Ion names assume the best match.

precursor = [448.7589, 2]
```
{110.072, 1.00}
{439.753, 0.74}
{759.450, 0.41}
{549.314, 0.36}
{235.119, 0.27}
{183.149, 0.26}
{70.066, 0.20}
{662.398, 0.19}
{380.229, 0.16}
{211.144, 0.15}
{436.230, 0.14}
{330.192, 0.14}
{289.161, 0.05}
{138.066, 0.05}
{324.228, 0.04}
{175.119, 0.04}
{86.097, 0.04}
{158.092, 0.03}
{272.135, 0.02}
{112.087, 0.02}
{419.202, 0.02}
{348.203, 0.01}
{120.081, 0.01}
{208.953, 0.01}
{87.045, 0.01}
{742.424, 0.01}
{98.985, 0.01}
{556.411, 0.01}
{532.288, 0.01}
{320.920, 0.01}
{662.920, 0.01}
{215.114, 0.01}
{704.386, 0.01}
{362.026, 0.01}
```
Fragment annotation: 110.072 Imm-H | 439.753 precursor-H2O++ | 759.450 y7 | 549.314 y5 | 235.119 b2 | 183.149 int PI-CO | 70.066 Imm-P | 662.398 y6 | 380.229 y7++ | 211.144 int PI | 436.230 y4 | 330.192 b3-H2O | 289.161 y3 | 324.228 int PIL | 175.119 y1 | 86.097 Imm-L/I | 158.092 y1-NH3 | 272.135 y3-NH3 | 112.087 Imm-R-NH3 | 419.202 y4-NH3 | 348.203 b3 | 120.081 Imm-F | 742.424 y7-NH3 | 532.288 y5-NH3 | 215.114 y2-NH3 | 704.386 b7-H2O
Top candidate: HPILFGGR
Match confidence: 0.99
Alternative assignments: none
Molecular formula: C42H65N13O9
Bond coverage: 6 of 7
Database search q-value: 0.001
Neutral mass: 895.503 Da
Peptide ends: one end was not made by the enzyme
Residues the ladder does not order: none

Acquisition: Sample: Arabidopsis thaliana. Enzymatic digestion was performed using trypsin. Precursors were fragmented using HCD; instrument: Q Exactive.